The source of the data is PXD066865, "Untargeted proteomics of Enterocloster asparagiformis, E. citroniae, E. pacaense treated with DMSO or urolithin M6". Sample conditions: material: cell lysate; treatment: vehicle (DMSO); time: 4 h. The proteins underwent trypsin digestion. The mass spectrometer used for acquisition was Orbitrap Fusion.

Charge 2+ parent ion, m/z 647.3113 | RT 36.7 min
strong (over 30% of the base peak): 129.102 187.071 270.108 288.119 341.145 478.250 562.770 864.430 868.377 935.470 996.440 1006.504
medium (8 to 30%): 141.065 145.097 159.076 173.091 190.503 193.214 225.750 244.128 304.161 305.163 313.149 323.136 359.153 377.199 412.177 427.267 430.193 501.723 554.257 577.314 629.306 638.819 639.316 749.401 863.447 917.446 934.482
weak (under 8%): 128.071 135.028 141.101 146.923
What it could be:
* GETAAN(deam)TAVTTEK [99%]
Chemical formula: C52H88N14O24
Precursor error: -1.2 ppm
From protein: Preprotein translocase, SecE subunit (secE, C0DBR1)
Residues: 2-14
Taxon: [Clostridium] asparagiforme
Measured neutral mass: 1292.608 Da
Order not fixed by the main ion series: G1-E2, T7-A8, T11-K13
Assignments:
* 935.470 = y9
* 864.430 = y8
* 129.102 = y1-H2O
* 478.250 = y4
* 288.119 = b3
* 270.108 = b3-H2O
* 1006.504 = y10
* 341.145 = b4-H2O
* 187.071 = b2
* 749.401 = y7
* 173.091 = int TA
* 577.314 = y5
* 159.076 = a2
* 145.097 = int TA-CO
* 412.177 = b5-H2O
* 917.446 = y9-H2O
* 359.153 = b4
* 244.128 = int TAA
* 377.199 = y3
* 430.193 = b5